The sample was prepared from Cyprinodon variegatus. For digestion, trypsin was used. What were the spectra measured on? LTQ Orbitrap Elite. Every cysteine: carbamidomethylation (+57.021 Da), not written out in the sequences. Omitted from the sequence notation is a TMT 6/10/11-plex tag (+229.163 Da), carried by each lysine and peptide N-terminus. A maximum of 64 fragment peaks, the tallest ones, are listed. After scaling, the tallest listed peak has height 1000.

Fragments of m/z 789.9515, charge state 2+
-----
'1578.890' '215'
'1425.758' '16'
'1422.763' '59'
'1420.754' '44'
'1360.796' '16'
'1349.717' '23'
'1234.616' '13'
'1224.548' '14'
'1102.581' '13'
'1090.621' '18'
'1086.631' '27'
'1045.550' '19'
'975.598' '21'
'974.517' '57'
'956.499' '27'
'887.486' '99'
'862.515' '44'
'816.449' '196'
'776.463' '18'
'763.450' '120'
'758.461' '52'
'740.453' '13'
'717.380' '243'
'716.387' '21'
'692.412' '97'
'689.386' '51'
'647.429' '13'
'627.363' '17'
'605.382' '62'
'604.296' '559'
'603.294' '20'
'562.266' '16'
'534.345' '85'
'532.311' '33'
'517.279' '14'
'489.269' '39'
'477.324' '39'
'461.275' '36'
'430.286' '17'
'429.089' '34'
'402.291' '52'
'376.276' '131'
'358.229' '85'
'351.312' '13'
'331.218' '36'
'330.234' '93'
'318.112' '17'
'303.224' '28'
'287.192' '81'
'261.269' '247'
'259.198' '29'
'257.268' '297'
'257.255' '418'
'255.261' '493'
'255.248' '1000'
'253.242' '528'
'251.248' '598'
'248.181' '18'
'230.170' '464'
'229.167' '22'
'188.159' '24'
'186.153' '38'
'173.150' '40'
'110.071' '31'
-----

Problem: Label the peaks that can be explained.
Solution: 376.276 is y1 | 477.324 is y2 | 534.345 is y3 | 605.382 is y4 | 692.412 is y5 | 763.450 is y6 | 862.515 is y7 | 975.598 is y8 | 1090.621 is y9 | 287.192 is b1 | 358.229 is b2 | 489.269 is b3 | 604.296 is b4 | 717.380 is b5 | 816.449 is b6 | 887.486 is b7 | 974.517 is b8 | 1045.550 is b9 | 1102.581 is b10 | 956.499 is b8-18 | 259.198 is a1 | 330.234 is a2 | 461.275 is a3 | 689.386 is a5 | 1578.890 is precursor | 318.112 is int AMD | 230.170 is tag ion

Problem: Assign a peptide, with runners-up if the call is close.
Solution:
* GAMDLVASAGTK	near certain, 99%

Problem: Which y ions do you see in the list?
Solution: y1, y2, y3, y4, y5, y6, y7, y8 and y9.

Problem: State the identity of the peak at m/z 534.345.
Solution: m/z 534.345 corresponds to y3, i.e. the last 3 residues (GTK), charge 1+.